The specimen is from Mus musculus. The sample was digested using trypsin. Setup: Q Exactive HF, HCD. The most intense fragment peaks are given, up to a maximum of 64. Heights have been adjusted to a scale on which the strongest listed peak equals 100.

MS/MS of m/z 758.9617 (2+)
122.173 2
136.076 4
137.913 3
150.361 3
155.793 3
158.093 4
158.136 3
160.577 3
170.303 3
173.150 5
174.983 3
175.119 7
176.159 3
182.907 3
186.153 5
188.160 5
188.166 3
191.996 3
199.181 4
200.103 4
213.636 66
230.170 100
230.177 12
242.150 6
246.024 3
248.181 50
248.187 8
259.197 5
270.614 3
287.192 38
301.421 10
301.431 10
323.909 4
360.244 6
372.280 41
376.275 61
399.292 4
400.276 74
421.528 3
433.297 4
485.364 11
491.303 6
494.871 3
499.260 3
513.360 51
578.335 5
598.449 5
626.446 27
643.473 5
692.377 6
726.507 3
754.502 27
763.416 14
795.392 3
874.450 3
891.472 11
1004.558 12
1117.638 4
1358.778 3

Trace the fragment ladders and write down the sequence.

With m/z 758.9617 and charge 2+, the precursor has a neutral mass of 1515.909 Da.

In the y series, reading runs from the C-terminus and begins at water plus a proton (19.018):
y1 376.275: +357.257 = K(+229.16)
y2 491.303: +115.028 = D
y3 578.335: +87.032 = S
y4 692.377: +114.042 = N
y5 763.416: +71.039 = A
y6 891.472: +128.056 = Q
y7 1004.558: +113.086 = L/I
y8 1117.638: +113.080 = L/I
Between the last y ion and the whole peptide (MH+): 399.28 = a gap that may be A + V, or G + L/I, after taking off the terminal +229.16 (this step gives no order)

Here is the b series, read from the N-terminus and starting from a proton (1.007):
b1 287.192: +286.185 = G with the terminal +229.16
b2 400.276: +113.084 = L/I
b3 513.360: +113.084 = L/I
b4 626.446: +113.086 = L/I
b5 754.502: +128.056 = Q

Peptide matched to the spectrum: (tmt)-GILLQANSDK(tmt), computed mass 1515.903 Da. The mass differences alone cannot distinguish L from I.

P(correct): 99%
Peak labels:
- int(QA), 200.103
- intact tag, 230.170
- int(LQ), 242.150
- a1, 259.197
- b1, 287.192
- a2, 372.280
- y1, 376.275
- b2, 400.276
- a3, 485.364
- y2, 491.303
- b3, 513.360
- y3, 578.335
- a4, 598.449
- b4, 626.446
- y4, 692.377
- a5, 726.507
- b5, 754.502
- y5, 763.416
- y6-NH3, 874.450
- y6, 891.472
- y7, 1004.558
- y8, 1117.638